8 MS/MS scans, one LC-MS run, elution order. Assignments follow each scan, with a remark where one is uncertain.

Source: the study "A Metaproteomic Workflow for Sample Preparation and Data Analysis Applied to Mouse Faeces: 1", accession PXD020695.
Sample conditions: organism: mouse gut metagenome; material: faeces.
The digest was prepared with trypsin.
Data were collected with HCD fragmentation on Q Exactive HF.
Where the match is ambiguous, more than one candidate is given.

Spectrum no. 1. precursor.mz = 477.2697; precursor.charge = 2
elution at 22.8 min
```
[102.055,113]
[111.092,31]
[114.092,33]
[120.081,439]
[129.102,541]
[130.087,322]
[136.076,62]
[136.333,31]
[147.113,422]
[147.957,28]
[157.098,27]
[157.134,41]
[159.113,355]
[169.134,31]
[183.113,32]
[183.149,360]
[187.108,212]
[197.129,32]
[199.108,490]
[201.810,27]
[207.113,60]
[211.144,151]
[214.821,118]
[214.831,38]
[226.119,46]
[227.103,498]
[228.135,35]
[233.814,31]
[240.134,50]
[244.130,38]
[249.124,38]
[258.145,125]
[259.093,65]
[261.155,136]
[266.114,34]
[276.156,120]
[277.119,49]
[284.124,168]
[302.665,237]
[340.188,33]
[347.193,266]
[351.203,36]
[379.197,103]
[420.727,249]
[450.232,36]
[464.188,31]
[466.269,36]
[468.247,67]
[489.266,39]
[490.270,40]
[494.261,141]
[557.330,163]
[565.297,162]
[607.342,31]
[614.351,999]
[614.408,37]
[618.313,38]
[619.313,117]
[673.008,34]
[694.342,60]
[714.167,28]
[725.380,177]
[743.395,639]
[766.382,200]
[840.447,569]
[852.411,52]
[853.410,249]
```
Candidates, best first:
  IPEGPLAQ(deam)K	confident
Backbone bonds with an ion: 8 of 8
Neutral mass: 952.525 Da
Stretches of unproven order: none
Assignments: imm(E) at 102.055 | y1-H2O at 129.102 | y1-NH3 at 130.087 | y1 at 147.113 | a2 at 183.149 | internal-PE-CO at 199.108 | b2 at 211.144 | internal-PE at 227.103 | y2-H2O at 258.145 | internal-PEG-H2O at 266.114 | y2 at 276.156 | internal-PEG at 284.124 | b3 at 340.188 | y3 at 347.193 | b4-H2O at 379.197 | y8++ at 420.727 | a5 at 466.269 | b5 at 494.261 | y5 at 557.330 | internal-PEGPLA at 565.297 | b6 at 607.342 | y6 at 614.351 | y7-H2O at 725.380 | y7 at 743.395 | y8 at 840.447

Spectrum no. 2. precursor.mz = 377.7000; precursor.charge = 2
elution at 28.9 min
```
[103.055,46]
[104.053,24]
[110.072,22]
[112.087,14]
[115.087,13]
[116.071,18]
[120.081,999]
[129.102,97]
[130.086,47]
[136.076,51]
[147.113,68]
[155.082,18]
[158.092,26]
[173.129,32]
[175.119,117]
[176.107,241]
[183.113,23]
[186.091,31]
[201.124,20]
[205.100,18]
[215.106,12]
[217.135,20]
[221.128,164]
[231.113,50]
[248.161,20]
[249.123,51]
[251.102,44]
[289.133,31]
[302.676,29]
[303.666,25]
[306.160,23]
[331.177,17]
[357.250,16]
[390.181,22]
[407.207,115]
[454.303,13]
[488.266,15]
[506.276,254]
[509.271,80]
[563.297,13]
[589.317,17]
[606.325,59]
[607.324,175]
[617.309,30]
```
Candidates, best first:
  FPGGFTK as its M+1 isotope	likely
Neutral mass: 753.385 Da (M+1 peak)
Assignments: imm(F) at 120.081 | y1-H2O at 129.102 | y1-NH3 at 130.086 | y1 at 147.113 | internal-PG at 155.082 | a2 at 217.135 | internal-FT-CO at 221.128 | internal-FT-H2O at 231.113 | y2 at 248.161 | internal-FT at 249.123 | y6++ at 303.666 | y5 at 509.271 | y6 at 606.325 | y6 isotope at 607.324

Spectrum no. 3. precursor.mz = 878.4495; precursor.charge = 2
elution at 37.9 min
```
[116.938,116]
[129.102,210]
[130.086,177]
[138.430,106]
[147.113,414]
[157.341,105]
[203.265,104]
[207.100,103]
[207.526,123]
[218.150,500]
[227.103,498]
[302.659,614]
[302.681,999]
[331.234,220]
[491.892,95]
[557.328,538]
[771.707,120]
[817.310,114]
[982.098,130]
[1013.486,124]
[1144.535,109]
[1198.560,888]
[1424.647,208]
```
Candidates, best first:
  RAEQAAWEAANPELAK as its M+1 isotope	probable
Backbone bonds with an ion: 5 of 15
Neutral mass: 1754.884 Da (M+1 peak)
Stretches of unproven order: R1-A9, A10-N11, P12-E13
Assignments: y1-H2O at 129.102 | y1-NH3 at 130.086 | y1 at 147.113 | y2 at 218.150 | internal-PE at 227.103 | y3 at 331.234 | y5 at 557.328 | b9 at 1013.486 | b11 at 1198.560 | b13 at 1424.647

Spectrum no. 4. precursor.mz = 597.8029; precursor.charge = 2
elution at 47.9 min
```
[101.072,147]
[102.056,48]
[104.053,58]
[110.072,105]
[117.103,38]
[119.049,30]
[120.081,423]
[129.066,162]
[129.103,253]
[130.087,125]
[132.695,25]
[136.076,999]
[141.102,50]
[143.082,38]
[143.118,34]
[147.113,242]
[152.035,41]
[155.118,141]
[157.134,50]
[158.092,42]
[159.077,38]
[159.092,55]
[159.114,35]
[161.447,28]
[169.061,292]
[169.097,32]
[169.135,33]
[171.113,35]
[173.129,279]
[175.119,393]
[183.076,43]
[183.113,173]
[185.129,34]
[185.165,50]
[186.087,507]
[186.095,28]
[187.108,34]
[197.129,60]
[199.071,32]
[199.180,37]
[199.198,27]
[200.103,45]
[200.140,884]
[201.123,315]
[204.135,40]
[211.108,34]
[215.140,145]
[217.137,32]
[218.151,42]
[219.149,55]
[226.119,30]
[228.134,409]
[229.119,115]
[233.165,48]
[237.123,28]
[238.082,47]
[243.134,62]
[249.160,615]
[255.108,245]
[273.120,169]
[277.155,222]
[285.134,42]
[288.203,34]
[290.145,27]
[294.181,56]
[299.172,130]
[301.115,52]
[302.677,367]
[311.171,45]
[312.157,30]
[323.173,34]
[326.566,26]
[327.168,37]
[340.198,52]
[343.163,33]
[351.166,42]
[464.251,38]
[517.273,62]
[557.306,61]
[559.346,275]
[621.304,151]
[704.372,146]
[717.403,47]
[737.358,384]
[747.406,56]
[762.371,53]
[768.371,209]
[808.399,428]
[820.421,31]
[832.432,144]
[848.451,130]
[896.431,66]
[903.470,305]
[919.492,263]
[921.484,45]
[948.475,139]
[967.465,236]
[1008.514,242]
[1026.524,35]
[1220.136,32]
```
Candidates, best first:
  GQSLAGYLNDR as its M+1 isotope	confident
Backbone bonds with an ion: 7 of 10
Neutral mass: 1193.591 Da (M+1 peak)
Stretches of unproven order: G1-Q2, G6-Y7, L8-N9
Assignments: imm(Q) at 101.072 | imm(Y) at 136.076 | a2 at 158.092 | b2-NH3 at 169.061 | y1 at 175.119 | b2 at 186.087 | b3-H2O at 255.108 | b3 at 273.120 | y2 at 290.145 | internal-LND at 343.163 | y4 at 517.273 | y6 at 737.358 | y7 at 808.399 | y8-H2O at 903.470 | y8 at 921.484 | y9 at 1008.514

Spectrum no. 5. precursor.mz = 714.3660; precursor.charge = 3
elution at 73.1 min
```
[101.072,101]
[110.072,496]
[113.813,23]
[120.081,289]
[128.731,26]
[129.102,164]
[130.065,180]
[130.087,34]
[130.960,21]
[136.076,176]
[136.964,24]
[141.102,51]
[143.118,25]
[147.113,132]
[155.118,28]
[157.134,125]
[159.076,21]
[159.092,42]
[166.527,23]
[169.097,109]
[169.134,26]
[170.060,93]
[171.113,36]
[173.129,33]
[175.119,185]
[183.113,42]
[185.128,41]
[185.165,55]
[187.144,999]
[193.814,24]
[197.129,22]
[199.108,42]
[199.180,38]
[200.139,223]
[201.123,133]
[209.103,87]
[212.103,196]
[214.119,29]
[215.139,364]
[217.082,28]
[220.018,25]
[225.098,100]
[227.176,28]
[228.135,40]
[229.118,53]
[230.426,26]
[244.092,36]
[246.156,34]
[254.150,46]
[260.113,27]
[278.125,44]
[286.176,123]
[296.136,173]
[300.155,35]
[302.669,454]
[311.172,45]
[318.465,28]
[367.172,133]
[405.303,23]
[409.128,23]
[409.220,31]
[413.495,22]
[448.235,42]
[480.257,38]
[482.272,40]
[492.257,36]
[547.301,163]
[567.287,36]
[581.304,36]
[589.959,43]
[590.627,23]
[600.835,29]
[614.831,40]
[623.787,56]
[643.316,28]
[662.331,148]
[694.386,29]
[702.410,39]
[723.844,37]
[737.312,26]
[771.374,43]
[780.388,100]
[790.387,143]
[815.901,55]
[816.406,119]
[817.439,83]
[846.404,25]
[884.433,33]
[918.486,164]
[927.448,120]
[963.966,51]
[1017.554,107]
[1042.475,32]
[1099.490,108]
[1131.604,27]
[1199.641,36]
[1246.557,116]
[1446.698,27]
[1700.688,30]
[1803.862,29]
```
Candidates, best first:
  TIASHALSIFGDHQDVMAAR as its M+1 isotope	confident
Backbone bonds with an ion: 16 of 19
Neutral mass: 2140.076 Da (M+1 peak)
Stretches of unproven order: T1-I2, S8-I9, M17-A18
Assignments: imm(Q) at 101.072 | imm(H) at 110.072 | imm(F) at 120.081 | internal-IA-CO at 157.134 | internal-AS at 159.076 | internal-LS-CO at 173.129 | y1 at 175.119 | internal-LS-H2O at 183.113 | internal-IA at 185.128 | a2 at 187.144 | b2-H2O at 197.129 | internal-LS at 201.123 | internal-HA at 209.103 | b2 at 215.139 | internal-SH at 225.098 | internal-QD at 244.092 | y2 at 246.156 | internal-ASH-H2O at 278.125 | b3 at 286.176 | internal-ASH at 296.136 | internal-ASHA at 367.172 | internal-IASH at 409.220 | y4 at 448.235 | b5-H2O at 492.257 | y5 at 547.301 | b6 at 581.304 | y11++ at 623.787 | y6 at 662.331 | b7 at 694.386 | y13++ at 723.844 | y14-H2O++ at 771.374 | y14++ at 780.388 | y7 at 790.387 | y15++ at 815.901 | y15++ isotope at 816.406 | y16++ at 884.433 | y8 at 927.448 | y9 at 1042.475 | y10 at 1099.490 | y11 at 1246.557

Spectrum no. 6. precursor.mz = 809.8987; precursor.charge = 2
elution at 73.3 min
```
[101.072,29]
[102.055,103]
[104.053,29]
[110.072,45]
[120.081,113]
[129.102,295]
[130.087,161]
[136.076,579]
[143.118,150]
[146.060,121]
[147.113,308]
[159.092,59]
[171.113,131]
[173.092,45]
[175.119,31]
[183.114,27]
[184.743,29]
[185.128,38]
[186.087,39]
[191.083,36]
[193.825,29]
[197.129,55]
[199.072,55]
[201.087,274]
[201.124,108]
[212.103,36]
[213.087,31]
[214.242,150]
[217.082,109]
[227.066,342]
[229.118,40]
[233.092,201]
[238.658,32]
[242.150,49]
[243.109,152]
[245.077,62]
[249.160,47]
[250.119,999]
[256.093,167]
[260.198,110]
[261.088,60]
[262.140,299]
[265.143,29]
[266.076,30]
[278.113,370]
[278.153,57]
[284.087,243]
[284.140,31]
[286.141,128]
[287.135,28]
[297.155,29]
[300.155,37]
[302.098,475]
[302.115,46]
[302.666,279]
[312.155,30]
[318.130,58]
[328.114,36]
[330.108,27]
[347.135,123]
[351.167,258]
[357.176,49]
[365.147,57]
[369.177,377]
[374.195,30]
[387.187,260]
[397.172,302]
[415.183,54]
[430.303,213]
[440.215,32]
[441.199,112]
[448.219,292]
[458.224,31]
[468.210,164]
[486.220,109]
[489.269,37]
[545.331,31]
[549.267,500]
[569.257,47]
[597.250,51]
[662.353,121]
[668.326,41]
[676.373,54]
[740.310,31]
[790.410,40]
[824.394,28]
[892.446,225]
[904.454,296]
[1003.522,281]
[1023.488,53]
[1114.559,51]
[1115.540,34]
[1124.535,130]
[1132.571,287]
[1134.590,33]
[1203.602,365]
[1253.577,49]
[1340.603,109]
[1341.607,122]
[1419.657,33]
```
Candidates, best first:
  EDGLAEVNQITWDK as its M+1 isotope	confident
Backbone bonds with an ion: 12 of 13
Neutral mass: 1617.783 Da (M+1 peak)
Stretches of unproven order: E1-D2
Assignments: imm(Q) at 101.072 | a1 at 102.055 | y1-H2O at 129.102 | y1-NH3 at 130.087 | y1 at 147.113 | imm(W) at 159.092 | a2 at 217.082 | b2-H2O at 227.066 | internal-GLA at 242.150 | b2 at 245.077 | y2 at 262.140 | b3-H2O at 284.087 | internal-DGL at 286.141 | internal-AEV at 300.155 | b3 at 302.098 | internal-DGLA at 357.176 | a4 at 387.187 | b4-H2O at 397.172 | b4 at 415.183 | y3 at 448.219 | a5 at 458.224 | b5-H2O at 468.210 | b5 at 486.220 | y4 at 549.267 | b6-H2O at 597.250 | y5 at 662.353 | y6 at 790.410 | y7 at 904.454 | y8 at 1003.522 | y9-H2O at 1114.559 | y9-NH3 at 1115.540 | y9 at 1132.571 | y10 at 1203.602

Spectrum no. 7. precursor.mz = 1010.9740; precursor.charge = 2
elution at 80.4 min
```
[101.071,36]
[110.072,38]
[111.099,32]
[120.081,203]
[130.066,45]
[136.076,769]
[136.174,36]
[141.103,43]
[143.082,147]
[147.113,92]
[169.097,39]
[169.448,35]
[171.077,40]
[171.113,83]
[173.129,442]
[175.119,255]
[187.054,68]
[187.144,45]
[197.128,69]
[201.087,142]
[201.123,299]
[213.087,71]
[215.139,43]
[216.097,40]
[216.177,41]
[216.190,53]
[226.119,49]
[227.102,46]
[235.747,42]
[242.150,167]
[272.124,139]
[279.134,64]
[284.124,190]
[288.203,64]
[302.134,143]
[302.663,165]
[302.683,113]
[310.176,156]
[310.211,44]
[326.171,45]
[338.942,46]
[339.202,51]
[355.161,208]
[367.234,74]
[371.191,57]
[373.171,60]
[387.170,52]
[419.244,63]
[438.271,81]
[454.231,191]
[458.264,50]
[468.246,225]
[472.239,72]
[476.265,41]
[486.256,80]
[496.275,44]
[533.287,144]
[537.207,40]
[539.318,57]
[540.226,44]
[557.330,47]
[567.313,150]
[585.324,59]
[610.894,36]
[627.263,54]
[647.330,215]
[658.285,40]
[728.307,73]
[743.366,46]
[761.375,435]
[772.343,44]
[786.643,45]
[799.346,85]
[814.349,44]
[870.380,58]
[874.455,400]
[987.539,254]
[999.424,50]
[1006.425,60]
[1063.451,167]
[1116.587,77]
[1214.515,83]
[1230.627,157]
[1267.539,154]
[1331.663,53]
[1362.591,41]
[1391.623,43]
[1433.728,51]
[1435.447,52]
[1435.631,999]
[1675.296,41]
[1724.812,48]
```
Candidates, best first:
  VAAETLPAGFGYEYSGMTR as its M+1 isotope	probable
Backbone bonds with an ion: 9 of 18
Neutral mass: 2019.933 Da (M+1 peak)
Stretches of unproven order: V1-A2, P7-A8, G9-F10, Y12-T18
Assignments: imm(F) at 120.081 | imm(Y) at 136.076 | b2 at 171.113 | y1 at 175.119 | internal-PAG at 226.119 | b3 at 242.150 | internal-AAE at 272.124 | internal-AET-H2O at 284.124 | internal-AET at 302.134 | internal-LPAG at 339.202 | b4 at 371.191 | internal-AAET at 373.171 | b5-H2O at 454.231 | b5 at 472.239 | a6 at 557.330 | b6-H2O at 567.313 | b6 at 585.324 | y8 at 1006.425 | y9 at 1063.451 | y11 at 1267.539 | y13 at 1435.631

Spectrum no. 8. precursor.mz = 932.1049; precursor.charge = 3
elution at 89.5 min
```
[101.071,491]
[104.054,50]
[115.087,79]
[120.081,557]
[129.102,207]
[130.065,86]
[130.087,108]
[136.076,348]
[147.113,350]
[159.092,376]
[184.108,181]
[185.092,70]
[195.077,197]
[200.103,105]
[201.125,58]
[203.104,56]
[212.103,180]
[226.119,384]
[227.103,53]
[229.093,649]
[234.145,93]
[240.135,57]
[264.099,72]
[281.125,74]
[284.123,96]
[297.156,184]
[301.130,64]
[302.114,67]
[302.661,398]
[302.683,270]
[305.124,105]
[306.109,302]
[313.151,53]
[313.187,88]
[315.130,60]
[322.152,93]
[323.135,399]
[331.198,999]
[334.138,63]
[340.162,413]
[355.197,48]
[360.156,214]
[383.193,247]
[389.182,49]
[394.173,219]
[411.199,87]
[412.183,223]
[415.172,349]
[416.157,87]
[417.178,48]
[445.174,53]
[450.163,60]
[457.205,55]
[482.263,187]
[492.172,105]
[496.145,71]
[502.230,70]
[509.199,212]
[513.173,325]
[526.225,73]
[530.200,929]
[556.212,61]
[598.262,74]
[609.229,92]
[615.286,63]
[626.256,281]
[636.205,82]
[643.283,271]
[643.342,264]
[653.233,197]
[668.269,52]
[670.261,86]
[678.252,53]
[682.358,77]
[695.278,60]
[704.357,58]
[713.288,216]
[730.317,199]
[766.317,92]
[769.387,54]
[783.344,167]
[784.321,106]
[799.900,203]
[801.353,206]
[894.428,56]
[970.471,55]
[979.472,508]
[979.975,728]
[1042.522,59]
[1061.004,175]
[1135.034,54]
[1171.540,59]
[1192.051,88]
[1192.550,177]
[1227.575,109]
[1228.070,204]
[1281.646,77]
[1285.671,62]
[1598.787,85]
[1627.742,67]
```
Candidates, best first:
  NPQADFYPFDWQIENREPSQPSK as its M+1 isotope	confident
Backbone bonds with an ion: 12 of 22
Neutral mass: 2793.293 Da (M+1 peak)
Stretches of unproven order: N1-P2, P8-D10, W11-E14, N15-E17, P18-Q20
Assignments: imm(Q) at 101.071 | imm(F) at 120.081 | y1-H2O at 129.102 | y1-NH3 at 130.087 | imm(Y) at 136.076 | y1 at 147.113 | imm(W) at 159.092 | a2 at 184.108 | b2-NH3 at 195.077 | b2 at 212.103 | y2 at 234.145 | internal-PQA at 297.156 | internal-PSQ at 313.151 | y3-H2O at 313.187 | internal-QAD at 315.130 | b3-H2O at 322.152 | b3-NH3 at 323.135 | y3 at 331.198 | internal-ADF at 334.138 | b3 at 340.162 | internal-PFD at 360.156 | b4-NH3 at 394.173 | b4 at 411.199 | internal-PQAD at 412.183 | b5-NH3 at 509.199 | b5 at 526.225 | y6 at 643.342 | y13++ at 799.900 | y16-H2O++ at 970.471 | y16++ at 979.472 | y16++ isotope at 979.975 | y9 at 1042.522 | y17++ at 1061.004 | y19++ at 1192.051 | y19++ isotope at 1192.550 | y20++ at 1227.575 | y20++ isotope at 1228.070 | y13 at 1598.787